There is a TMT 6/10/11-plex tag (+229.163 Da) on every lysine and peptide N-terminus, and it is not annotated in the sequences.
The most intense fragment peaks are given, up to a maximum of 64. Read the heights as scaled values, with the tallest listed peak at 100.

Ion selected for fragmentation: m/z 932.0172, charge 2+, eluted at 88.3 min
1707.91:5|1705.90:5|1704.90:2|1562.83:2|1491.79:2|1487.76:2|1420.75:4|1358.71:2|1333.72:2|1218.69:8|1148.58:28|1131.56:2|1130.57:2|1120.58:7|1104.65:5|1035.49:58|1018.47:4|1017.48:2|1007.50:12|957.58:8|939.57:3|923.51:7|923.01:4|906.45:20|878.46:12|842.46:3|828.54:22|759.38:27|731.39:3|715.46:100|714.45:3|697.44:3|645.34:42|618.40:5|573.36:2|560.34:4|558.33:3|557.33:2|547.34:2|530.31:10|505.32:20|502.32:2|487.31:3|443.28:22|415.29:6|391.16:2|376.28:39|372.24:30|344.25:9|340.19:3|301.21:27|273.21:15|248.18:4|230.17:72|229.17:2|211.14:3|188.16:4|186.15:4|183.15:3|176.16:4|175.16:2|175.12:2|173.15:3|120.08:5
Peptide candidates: {"AAASDNFELPLEK": "very strong, 99%"}
Modifications: only the fixed ones
Chemical formula: C78[13C]8H137N17[15N]2O26
Monoisotopic mass: 1862.0191 Da
Precursor mass error: +0.4 ppm
Matched intensity: 92%
Explained peaks: 376.28 y1, 505.32 y2, 618.40 y3, 715.46 y4, 828.54 y5, 957.58 y6, 1104.65 y7, 1218.69 y8, 1333.72 y9, 1420.75 y10, 1491.79 y11, 1562.83 y12, 301.21 b1, 372.24 b2, 443.28 b3, 530.31 b4, 645.34 b5, 759.38 b6, 906.45 b7, 1035.49 b8, 1148.58 b9, 1358.71 b11, 1487.76 b12, 487.31 y2-18, 697.44 y4-18, 939.57 y6-18, 1017.48 b8-18, 1018.47 b8-17, 1130.57 b9-18, 1131.56 b9-17, 273.21 a1, 344.25 a2, 415.29 a3, 502.32 a4, 731.39 a6, 878.46 a7, 1007.50 a8, 1120.58 a9, 923.01 precursor-18^2, 923.51 precursor-17^2, 183.15 int. LP-28, 211.14 int. LP, 340.19 int. ELP, 391.16 int. NFE, 120.08 imm(F), 230.17 intact tag

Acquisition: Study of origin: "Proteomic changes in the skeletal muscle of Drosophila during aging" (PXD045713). The analysed material came from Drosophila melanogaster. Sample conditions: run type: fraction series; strain: w1118; material: thorax (skeletal muscle), male; mixed conditions: age 1 week and 8 weeks; fraction: 12. Digestion protease: trypsin. Note that the data were acquired on Orbitrap Fusion with HCD fragmentation.